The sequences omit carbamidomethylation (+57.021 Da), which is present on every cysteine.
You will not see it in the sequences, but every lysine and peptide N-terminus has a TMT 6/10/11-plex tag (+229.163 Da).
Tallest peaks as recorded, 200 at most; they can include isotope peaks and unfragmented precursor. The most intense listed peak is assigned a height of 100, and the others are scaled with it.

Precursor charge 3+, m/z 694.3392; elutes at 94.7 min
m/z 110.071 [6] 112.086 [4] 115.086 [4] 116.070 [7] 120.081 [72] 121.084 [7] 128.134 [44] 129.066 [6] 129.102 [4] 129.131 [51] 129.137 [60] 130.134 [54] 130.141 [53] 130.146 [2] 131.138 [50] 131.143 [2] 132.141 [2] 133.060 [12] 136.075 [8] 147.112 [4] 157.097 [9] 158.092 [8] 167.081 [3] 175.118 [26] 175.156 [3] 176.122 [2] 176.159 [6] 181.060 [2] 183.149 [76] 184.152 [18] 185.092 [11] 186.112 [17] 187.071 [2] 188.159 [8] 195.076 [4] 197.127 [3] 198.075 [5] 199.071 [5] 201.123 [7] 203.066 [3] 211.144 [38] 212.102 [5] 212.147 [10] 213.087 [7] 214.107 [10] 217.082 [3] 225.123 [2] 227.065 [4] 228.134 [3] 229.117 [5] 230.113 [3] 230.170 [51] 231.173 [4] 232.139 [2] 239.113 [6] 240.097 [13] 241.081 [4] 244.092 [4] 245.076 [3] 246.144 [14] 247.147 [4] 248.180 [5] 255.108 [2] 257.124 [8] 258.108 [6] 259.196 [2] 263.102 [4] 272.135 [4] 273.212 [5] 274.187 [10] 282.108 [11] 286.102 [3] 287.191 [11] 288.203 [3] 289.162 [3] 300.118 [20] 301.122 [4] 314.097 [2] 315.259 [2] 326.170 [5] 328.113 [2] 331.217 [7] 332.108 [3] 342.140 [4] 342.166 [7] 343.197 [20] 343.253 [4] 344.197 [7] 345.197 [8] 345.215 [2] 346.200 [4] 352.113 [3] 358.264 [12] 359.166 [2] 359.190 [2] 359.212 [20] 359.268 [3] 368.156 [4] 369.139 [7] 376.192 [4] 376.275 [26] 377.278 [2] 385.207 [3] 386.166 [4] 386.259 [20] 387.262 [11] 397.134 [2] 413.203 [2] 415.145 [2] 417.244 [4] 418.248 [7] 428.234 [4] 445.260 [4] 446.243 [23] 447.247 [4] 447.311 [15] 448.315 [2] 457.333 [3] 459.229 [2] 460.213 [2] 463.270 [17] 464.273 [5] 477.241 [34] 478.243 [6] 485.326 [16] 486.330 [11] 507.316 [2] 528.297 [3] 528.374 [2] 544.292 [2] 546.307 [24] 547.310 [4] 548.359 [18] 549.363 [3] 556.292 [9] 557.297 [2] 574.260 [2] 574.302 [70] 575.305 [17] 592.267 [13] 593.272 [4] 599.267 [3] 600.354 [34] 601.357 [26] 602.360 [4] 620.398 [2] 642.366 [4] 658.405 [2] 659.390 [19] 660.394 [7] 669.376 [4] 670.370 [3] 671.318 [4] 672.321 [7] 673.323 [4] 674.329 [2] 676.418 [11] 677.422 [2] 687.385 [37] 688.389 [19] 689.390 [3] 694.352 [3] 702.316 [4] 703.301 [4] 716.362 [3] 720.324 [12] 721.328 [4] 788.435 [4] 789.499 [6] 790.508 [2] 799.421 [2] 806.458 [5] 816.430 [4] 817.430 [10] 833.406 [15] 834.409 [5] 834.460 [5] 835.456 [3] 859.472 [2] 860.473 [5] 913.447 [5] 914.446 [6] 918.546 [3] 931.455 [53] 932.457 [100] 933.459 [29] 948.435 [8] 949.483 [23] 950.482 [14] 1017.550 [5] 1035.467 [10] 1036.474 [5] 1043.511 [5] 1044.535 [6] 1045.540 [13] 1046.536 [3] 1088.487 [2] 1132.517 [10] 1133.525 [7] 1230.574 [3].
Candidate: ESQLFDPSDLQDTSNR, 0.99
Modified residues: only the fixed ones | Elemental formula: C84[13C]4H138N23[15N]O34 | Calculated mass: 2079.9912 Da | Cleavages seen: 15 of 15 | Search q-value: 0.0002 | Observed mass: 2079.996 Da
Ion assignments:
imm R-NH3	112.086
imm F	120.081
imm F+i	121.084
tag reporter	128.134
tag reporter	129.131
tag reporter	129.137
tag reporter	130.134
tag reporter	130.141
tag reporter	130.146
tag reporter	131.138
tag reporter	131.143
tag reporter+i	132.141
int(PS-CO)	157.097
y1-NH3	158.092
int(PS-H2O)	167.081
y1	175.118
y1+i	176.122
int(PS)	185.092
int(DT-H2O)	199.071
int(DL-CO)	201.123
int(SD)	203.066
int(DP)	213.087
int(DT)	217.082
int(DL)	229.117
intact tag	230.170
intact tag+i	231.173
int(QD)	244.092
int(FD)	263.102
y2-NH3	272.135
int(DPS-H2O)	282.108
y2	289.162
int(DPS)	300.118
int(DPS)+i	301.122
a1	331.217
y3-NH3	359.166
b1	359.212
y3	376.192
int(PSDL)	413.203
int(DPSD)	415.145
a2	418.248
b2-H2O	428.234
b2	446.243
b2+i	447.247
y4-H2O	459.229
y4-NH3	460.213
y4	477.241
y4+i	478.243
a3	546.307
a3+i	547.310
b3-H2O	556.292
b3-H2O+i	557.297
y5-H2O	574.260
b3	574.302
b3+i	575.305
y5	592.267
y5+i	593.272
a4	659.390
a4+i	660.394
b4-H2O	669.376
b4	687.385
b4+i	688.389
b4+2i	689.390
y6-H2O	702.316
y6-NH3	703.301
y6	720.324
y6+i	721.328
a5	806.458
b5-NH3	817.430
y7	833.406
y7+i	834.409
b5	834.460
b5+i	835.456
b6-NH3	932.457
b6-NH3+i	933.459
y8	948.435
b6	949.483
b6+i	950.482
y9	1035.467
y9+i	1036.474
y10	1132.517
y10+i	1133.525
b9-H2O	1230.574

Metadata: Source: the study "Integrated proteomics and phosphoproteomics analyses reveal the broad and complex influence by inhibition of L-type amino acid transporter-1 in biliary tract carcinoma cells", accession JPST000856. The sample was taken from Homo sapiens. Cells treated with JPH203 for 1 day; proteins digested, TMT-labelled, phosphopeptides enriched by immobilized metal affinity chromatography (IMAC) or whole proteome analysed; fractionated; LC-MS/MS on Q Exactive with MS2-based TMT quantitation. Conditions of this sample: strain: KKU-100; material: biliary tract cancer cells; extract: whole proteome. Digest: trypsin. Data acquired on Q Exactive.